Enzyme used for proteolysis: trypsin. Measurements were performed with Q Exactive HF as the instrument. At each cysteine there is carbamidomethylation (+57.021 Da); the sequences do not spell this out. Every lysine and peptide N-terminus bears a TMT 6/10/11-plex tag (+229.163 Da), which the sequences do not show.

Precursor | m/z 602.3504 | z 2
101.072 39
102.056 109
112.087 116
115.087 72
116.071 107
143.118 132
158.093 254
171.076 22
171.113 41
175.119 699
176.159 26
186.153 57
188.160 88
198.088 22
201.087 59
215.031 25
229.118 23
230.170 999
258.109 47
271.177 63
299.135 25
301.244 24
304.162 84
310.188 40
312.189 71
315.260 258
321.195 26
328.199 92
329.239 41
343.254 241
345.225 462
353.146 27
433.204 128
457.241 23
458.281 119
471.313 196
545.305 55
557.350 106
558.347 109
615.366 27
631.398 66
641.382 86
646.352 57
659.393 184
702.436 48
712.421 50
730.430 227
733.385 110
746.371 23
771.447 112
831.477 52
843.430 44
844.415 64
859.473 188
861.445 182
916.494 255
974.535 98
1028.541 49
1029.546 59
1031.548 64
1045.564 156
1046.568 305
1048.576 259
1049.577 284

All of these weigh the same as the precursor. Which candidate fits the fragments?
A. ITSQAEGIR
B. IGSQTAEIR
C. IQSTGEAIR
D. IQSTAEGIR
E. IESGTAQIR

D
Count the b and y ions that match: 9 for A, 5 for B, 10 for C, 13 for D and 4 for E.

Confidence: 0.99
Labelled peaks: imm(Q) 101.072; imm(E) 102.056; imm(R-NH3) 112.087; GI-CO internal 143.118; y1-NH3 158.093; GI internal 171.113; y1 175.119; AE internal 201.087; tag ion 230.170; AEG internal 258.109; y2-NH3 271.177; a1 315.260; y3-NH3 328.199; b1 343.254; y3 345.225; y4-NH3 457.241; b2 471.313; y5 545.305; b3 558.347; a4 631.398; b4-H2O 641.382; y6 646.352; b4 659.393; a5 702.436; b5-H2O 712.421; b5 730.430; y7 733.385; a6 831.477; y8-H2O 843.430; y8-NH3 844.415; b6 859.473; y8 861.445; b7 916.494